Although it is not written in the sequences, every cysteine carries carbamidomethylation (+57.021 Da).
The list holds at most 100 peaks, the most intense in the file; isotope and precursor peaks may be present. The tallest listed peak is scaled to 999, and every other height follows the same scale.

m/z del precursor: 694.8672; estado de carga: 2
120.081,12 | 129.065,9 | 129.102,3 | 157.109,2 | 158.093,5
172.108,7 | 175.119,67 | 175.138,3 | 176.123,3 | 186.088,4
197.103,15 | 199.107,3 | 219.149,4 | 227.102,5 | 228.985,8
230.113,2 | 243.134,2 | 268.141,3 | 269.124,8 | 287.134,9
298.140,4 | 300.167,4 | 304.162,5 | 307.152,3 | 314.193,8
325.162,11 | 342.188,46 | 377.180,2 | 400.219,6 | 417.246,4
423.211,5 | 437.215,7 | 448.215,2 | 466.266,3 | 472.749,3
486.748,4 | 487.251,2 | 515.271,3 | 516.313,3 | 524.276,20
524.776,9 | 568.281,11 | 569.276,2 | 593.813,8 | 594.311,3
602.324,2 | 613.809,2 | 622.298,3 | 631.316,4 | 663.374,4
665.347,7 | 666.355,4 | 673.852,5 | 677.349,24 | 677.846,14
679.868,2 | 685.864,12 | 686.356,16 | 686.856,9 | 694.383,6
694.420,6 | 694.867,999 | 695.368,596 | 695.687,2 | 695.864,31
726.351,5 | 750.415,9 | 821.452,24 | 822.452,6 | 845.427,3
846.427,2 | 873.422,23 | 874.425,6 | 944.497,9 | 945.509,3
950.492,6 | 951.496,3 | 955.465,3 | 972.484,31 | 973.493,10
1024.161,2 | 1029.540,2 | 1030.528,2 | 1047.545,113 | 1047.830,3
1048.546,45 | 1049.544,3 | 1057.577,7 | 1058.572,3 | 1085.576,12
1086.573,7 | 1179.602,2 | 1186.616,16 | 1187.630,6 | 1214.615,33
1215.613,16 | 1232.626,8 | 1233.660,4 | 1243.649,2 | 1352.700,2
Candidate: GAGRPEASFVIER (confidence 99%)
Formula: C60H97N19O19; Backbone bonds with an ion: 11 of 12; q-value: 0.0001; Precursor neutral mass: 1387.720 Da; Stretches of unproven order: G1-A2
Labelled peaks: 120.081 -> imm F, 129.065 -> b2, 157.109 -> y1-H2O, 158.093 -> a3, 175.119 -> y1, 176.123 -> y1 isotope, 186.088 -> b3, 199.107 -> int PE-CO, 227.102 -> int PE, 243.134 -> int IE, 287.134 -> y2-NH3, 298.140 -> int PEA, 304.162 -> y2, 314.193 -> a4, 325.162 -> b4-NH3, 342.188 -> b4, 400.219 -> y3-NH3, 417.246 -> y3, 437.215 -> b9++, 486.748 -> b10++, 487.251 -> b10++ isotope, 515.271 -> y9-H2O++, 516.313 -> y4, 524.276 -> y9++, 524.776 -> y9++ isotope, 568.281 -> b6, 593.813 -> y10-NH3++, 594.311 -> y10-NH3++ isotope, 602.324 -> y10++, 622.298 -> b7-NH3, 663.374 -> y5, 685.864 -> p-H2O++, 686.356 -> p-NH3++, 686.856 -> p-NH3++ isotope, 694.867 -> p++, 695.368 -> p++ isotope, 695.864 -> p++ 2nd isotope, 726.351 -> b8, 750.415 -> y6, 821.452 -> y7, 822.452 -> y7 isotope, 845.427 -> a9, 846.427 -> a9 isotope, 873.422 -> b9, 874.425 -> b9 isotope, 944.497 -> a10, 950.492 -> y8, 951.496 -> y8 isotope, 955.465 -> b10-NH3, 972.484 -> b10, 973.493 -> b10 isotope, 1029.540 -> y9-H2O, 1030.528 -> y9-NH3, 1047.545 -> y9, 1048.546 -> y9 isotope, 1049.544 -> y9 2nd isotope, 1057.577 -> a11, 1058.572 -> a11 isotope, 1085.576 -> b11, 1086.573 -> b11 isotope, 1186.616 -> y10-NH3, 1187.630 -> y10-NH3 isotope, 1214.615 -> b12, 1215.613 -> b12 isotope, 1243.649 -> y11-NH3

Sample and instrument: Conditions of this sample: organism: Metallosphaera javensis; material: whole cells; treatment: none (host monoculture). Protease for the digest: trypsin. Spectra were acquired by HCD fragmentation; the instrument was Orbitrap Exploris 480.